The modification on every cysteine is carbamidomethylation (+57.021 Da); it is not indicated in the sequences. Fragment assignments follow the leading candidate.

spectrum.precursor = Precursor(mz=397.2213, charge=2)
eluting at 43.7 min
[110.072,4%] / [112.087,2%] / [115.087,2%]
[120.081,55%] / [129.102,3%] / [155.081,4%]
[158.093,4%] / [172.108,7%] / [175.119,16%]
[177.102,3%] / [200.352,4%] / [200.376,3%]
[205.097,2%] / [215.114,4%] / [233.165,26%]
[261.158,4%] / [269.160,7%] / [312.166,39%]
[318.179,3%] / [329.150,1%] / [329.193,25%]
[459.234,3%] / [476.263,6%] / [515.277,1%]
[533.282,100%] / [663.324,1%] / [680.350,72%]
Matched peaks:
imm. R-NH3	112.087
imm. F	120.081
int PG	155.081
y1-NH3	158.093
y1	175.119
int FG-CO	177.102
int FG	205.097
y2-NH3	215.114
a2	233.165
b2	261.158
y3-NH3	312.166
b3	318.179
y3	329.193
y4-NH3	459.234
y4	476.263
y5	533.282
y6-NH3	663.324
y6	680.350
Putative IDs:
1. IFGFPGR, probability 0.99
Molecular formula: C39H56N10O8 | Monoisotopic mass: 792.4283 Da | Cleavages seen: 5 of 6 | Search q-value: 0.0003 | Protein: Hexamerin 70a (Hex70a, A0A8U0WQF3) | Residues: 597-603 | Taxon: Apis mellifera | Observed mass: 792.428 Da

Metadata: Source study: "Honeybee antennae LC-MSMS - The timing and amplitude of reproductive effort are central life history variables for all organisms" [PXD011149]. The sample analysed here came from Apis mellifera. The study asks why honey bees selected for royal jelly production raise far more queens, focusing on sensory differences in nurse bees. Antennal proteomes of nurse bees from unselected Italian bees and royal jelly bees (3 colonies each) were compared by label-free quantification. Digest: trypsin. Data were collected on Q Exactive.